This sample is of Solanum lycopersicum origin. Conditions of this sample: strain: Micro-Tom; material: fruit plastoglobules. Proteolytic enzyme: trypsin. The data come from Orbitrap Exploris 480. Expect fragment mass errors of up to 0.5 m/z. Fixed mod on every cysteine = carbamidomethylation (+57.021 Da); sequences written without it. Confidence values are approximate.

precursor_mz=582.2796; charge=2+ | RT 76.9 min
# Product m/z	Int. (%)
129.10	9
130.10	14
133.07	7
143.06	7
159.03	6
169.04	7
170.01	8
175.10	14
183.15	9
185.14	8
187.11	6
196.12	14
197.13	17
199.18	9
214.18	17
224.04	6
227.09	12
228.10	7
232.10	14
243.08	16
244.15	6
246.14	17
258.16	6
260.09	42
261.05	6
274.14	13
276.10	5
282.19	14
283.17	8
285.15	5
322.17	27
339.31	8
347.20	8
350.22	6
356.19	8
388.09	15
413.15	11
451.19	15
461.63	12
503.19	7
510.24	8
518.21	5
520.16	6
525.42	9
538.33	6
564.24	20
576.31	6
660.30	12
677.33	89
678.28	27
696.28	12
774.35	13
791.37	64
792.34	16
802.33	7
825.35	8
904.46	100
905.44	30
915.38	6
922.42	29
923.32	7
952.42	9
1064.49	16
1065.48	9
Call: VCLNPEEFR (almost certain)
PTMs: only the fixed ones
Molecular formula: C50H78N14O16S
Mass error: +0.5 ppm
Intensity explained: 56%
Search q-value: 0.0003
Protein match: NADH-cytochrome b5 reductase (LOC101262269, A0A3Q7IM46)
Protein's organism: Solanum lycopersicum
Observed mass: 1162.545 Da
Residues whose order the peaks leave open: P5-E6
Identified fragments:
  175.10 y1
  232.10 a2
  243.08 b2-NH3
  260.09 b2
  322.17 y2
  339.31 y5++
  356.19 b3-NH3
  451.19 y3
  660.30 y5-NH3
  677.33 y5
  678.28 y5 M+1
  696.28 b6-NH3
  774.35 y6-NH3
  791.37 y6
  792.34 y6 M+1
  825.35 b7-NH3
  904.46 y7
  905.44 y7 M+1
  1064.49 y8
  1065.48 y8 M+1